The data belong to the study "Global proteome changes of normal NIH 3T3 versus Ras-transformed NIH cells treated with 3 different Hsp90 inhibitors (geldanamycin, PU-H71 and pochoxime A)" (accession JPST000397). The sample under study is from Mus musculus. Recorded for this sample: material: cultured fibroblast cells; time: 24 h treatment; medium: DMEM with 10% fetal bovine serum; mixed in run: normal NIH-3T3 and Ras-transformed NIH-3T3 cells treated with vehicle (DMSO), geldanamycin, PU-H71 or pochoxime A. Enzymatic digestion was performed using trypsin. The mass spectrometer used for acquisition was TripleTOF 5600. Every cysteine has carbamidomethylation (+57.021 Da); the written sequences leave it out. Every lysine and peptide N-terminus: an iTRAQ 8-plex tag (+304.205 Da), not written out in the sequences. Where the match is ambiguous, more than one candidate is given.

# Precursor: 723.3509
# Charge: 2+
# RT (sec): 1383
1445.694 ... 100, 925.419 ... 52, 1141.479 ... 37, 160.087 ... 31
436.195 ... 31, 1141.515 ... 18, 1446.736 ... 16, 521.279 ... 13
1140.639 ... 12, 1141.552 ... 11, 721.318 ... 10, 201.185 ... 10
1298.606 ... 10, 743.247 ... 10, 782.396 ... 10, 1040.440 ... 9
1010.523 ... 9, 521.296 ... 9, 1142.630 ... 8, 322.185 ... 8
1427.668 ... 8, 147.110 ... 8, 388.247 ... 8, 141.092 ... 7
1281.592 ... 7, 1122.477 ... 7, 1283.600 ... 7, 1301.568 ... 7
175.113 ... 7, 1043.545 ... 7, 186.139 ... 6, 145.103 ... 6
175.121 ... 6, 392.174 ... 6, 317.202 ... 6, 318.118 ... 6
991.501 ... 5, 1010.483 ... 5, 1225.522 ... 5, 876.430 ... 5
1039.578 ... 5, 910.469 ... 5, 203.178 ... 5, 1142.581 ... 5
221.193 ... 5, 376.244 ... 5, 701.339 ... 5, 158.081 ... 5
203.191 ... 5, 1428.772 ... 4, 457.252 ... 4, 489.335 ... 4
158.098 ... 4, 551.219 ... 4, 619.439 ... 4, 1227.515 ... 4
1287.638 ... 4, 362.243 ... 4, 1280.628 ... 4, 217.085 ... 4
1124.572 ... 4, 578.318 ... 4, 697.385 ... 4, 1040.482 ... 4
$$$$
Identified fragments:
mz,ion
175.121,y1
436.195,y3
551.219,y4
721.318,y6
925.419,y8
1040.440,y9
521.279,b2
578.318,b3
782.396,b5
1010.523,b7
318.118,y2-NH3
1445.694,p
Sequence: TDGFGIDTCR - 0.99
Chemical formula: C53[13C]7H96N17[15N]O21S
Cleavages seen: 8 of 9
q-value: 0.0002
Protein: Calpain small subunit 1 (Capns1, O88456)
Protein positions: 136-145
Species: Mus musculus
Neutral mass: 1444.687 Da
Residues whose order the peaks leave open: T8-C9